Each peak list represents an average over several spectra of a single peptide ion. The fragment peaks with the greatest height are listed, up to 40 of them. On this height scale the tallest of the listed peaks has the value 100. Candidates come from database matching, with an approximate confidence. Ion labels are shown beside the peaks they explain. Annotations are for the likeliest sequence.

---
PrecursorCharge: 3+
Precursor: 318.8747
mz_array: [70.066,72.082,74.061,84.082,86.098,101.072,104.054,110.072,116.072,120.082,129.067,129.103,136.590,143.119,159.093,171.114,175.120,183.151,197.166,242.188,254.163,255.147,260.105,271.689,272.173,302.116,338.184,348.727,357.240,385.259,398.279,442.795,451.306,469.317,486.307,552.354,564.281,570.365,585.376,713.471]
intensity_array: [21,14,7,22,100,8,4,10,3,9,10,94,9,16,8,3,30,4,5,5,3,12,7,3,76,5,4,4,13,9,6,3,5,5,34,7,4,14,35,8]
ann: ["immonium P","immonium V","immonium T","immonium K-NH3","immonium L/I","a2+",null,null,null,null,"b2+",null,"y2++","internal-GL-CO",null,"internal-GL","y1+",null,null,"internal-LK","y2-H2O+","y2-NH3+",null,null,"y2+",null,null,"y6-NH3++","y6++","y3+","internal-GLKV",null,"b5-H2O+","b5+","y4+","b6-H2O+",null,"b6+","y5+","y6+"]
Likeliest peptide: AGLKVTLPR (very strong)
Modified residues: none; Molecular formula: C43H79N13O11; Cleavages seen: 7 of 8; Source protein: Ferric uptake regulation protein (fur, P0A9A9); Order taken from the database: A1-G2

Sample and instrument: Sample species: Escherichia coli. Spectra were acquired by HCD fragmentation.